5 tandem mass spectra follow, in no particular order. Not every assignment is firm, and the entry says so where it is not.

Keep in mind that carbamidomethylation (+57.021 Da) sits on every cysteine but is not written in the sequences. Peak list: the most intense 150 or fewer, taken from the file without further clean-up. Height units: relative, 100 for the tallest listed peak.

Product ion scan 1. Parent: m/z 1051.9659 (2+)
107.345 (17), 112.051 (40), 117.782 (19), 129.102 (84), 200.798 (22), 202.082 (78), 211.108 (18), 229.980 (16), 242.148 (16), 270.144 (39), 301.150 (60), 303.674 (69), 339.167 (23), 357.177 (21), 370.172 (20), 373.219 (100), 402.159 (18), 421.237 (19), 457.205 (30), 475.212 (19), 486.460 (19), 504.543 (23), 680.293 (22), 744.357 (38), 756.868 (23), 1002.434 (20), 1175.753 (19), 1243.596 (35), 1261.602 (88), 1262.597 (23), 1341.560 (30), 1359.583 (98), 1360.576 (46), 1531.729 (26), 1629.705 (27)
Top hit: no reliable match

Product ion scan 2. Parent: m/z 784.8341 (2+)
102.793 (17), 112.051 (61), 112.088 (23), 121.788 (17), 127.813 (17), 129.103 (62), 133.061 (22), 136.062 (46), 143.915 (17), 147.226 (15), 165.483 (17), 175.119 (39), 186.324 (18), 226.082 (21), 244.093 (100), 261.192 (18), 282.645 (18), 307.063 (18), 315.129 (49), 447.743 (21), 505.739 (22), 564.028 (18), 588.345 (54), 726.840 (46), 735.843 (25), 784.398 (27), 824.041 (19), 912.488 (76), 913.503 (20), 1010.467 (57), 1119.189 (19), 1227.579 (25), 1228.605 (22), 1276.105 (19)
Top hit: not identified

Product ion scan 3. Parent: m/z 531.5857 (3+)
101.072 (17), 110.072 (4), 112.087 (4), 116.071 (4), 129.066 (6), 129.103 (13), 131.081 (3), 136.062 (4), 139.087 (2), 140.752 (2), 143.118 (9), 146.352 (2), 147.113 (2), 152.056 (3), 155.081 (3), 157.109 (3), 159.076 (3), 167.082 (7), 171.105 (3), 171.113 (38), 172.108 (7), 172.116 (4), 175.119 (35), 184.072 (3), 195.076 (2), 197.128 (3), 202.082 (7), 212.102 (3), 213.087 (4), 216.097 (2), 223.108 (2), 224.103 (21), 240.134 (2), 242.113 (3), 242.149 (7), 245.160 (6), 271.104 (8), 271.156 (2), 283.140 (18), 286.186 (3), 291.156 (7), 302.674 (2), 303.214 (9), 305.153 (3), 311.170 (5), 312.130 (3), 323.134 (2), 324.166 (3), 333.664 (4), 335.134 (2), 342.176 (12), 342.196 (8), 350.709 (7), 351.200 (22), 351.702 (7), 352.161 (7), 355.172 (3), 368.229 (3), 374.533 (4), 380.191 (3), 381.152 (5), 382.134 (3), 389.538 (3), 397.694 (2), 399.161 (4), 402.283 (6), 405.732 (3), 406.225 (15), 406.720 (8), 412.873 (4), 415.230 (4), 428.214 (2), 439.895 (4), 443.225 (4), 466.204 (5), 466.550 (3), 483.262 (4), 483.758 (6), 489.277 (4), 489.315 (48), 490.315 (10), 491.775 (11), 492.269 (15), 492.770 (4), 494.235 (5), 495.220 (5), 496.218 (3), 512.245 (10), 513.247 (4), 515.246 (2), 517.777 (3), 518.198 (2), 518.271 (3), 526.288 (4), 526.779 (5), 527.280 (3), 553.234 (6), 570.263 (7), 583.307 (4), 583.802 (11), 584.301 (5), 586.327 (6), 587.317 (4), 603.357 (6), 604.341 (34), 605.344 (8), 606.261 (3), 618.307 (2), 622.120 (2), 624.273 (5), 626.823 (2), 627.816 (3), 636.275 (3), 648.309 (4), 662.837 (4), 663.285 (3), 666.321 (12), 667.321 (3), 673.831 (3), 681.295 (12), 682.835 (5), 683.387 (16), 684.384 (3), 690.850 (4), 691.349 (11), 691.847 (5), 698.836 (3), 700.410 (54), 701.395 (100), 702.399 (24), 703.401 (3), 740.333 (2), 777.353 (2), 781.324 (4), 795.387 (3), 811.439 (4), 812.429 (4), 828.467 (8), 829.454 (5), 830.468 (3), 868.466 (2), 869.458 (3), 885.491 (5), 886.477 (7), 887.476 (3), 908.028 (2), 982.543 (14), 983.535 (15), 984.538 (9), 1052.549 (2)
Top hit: none found

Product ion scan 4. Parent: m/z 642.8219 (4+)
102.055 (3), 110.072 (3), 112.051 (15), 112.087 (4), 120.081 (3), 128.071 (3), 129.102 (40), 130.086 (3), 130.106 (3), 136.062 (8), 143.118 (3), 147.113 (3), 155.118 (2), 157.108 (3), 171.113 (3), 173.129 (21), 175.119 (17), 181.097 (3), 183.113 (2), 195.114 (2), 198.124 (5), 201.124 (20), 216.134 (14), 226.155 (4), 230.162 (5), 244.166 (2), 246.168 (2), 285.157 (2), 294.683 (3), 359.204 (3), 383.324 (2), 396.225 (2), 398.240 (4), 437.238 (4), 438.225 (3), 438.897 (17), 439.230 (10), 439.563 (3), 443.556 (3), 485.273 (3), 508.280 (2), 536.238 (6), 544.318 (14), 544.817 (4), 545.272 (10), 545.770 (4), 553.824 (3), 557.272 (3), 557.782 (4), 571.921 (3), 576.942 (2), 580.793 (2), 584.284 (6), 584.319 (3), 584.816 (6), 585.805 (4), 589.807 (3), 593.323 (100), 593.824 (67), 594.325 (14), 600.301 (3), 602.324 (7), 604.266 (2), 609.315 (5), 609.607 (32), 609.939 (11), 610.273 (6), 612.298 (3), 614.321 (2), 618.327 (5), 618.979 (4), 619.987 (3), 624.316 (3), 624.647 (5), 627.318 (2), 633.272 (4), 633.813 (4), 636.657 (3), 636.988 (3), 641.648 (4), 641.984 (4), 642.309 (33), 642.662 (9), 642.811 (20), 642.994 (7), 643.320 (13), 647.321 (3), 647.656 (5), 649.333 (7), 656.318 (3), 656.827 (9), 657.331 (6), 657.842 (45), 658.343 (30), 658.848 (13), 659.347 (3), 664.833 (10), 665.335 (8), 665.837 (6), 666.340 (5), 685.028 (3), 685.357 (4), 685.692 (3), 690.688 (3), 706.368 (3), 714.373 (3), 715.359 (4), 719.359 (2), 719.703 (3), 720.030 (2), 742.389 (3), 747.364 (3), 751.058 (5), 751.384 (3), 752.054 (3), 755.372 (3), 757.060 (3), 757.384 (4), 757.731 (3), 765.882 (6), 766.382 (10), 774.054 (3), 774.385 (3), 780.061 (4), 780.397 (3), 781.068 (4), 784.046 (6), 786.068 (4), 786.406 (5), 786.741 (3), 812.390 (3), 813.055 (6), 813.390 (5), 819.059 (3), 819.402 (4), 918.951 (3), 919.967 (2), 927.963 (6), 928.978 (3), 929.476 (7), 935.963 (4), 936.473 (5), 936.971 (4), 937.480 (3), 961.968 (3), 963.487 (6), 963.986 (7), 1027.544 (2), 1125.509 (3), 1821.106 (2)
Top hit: no confident match

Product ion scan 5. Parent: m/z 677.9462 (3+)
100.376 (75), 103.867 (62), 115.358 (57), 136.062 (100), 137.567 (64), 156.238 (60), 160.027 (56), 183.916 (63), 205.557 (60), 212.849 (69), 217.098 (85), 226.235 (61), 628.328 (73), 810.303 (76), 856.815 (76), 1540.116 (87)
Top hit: unidentified

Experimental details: Species: Homo sapiens. The instrument in this experiment was Q Exactive HF.